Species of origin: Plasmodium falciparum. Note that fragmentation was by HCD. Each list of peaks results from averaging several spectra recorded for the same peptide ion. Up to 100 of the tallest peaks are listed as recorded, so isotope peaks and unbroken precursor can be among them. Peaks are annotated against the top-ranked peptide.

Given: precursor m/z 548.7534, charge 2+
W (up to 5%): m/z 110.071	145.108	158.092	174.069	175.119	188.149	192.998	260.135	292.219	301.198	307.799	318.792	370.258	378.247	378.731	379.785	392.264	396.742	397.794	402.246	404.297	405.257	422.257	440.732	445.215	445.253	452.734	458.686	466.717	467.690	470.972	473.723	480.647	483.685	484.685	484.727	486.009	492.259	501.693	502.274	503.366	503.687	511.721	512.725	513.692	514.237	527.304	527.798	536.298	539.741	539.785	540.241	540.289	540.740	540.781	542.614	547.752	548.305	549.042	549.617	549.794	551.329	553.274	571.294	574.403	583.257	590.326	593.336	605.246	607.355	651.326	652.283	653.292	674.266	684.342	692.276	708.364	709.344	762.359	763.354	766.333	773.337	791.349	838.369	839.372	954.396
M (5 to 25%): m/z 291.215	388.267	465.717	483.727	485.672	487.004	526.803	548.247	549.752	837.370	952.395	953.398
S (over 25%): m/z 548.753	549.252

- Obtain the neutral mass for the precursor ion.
  1095.492 Da, obtained as 2 × (m/z − 1.00728).

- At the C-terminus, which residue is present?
  Residue: arginine (R).

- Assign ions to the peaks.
  175.12 -> y1 +R, 492.26 -> y4 +SVM, 652.28 -> y5 +C[+57.0215], 766.33 -> y6 +N, 837.37 -> y7 +A, 260.14 -> b1 +[+144.1021]-D, 445.22 -> b3 +AN, 605.25 -> b4 +C[+57.0215], 692.28 -> b5 +S, 791.35 -> b6 +V, 158.09 -> y1-NH3, 674.27 -> b5-H2O, 773.34 -> b6-H2O, 763.35 -> a6, 540.24 -> p-NH3++, 548.75 -> p++, 145.11 -> tag ion, 540.74 -> p-NH3++ isotope, 549.25 -> p++ isotope, 549.75 -> p++ 2nd isotope, 653.29 -> y5 isotope, 838.37 -> y7 isotope, 839.37 -> y7 2nd isotope

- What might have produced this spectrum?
  [+144.1021]-DANC[+57.0215]SVMR - very strong

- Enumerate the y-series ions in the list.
  y1, y4, y5, y6 and y7.

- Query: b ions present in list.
  b1, b3, b4, b5 and b6.

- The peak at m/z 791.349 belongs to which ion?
  m/z 791.349 is due to b6, that is, the first 6 residues (DANCSV), charge 1+.